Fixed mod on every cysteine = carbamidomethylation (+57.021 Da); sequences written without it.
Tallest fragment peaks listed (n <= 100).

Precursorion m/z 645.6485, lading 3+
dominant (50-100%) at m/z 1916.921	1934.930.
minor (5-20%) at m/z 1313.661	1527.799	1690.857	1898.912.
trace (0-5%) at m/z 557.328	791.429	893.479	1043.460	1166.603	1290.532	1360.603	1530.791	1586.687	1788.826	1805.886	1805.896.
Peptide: EDYK[hydroxyisobutyryl]FHHTFSPEIAK (prob. 85%)
Monoisotopic mass: 1933.9210 Da; Intensity explained: 63%; Cleavages seen: 9 of 14; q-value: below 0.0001; Measured neutral mass: 1933.924 Da; Stretches of unproven order: F9-S10, P11-A14
Marked peaks: y5 at 557.33; y7 at 791.43; b7 at 1043.46; y10 at 1166.60; y11 at 1313.66; b10-H2O at 1360.60; y12 at 1527.80; b12-H2O at 1586.69; y13 at 1690.86; b14 at 1788.83; y14 at 1805.89; p at 1934.93

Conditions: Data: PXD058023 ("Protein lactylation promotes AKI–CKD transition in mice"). In terms of species, the sample is from Mus musculus. The digesting enzyme was trypsin. Instrument of acquisition: timsTOF Pro. Fragment peaks have been charge-reduced to 1+ wherever their charge could be determined.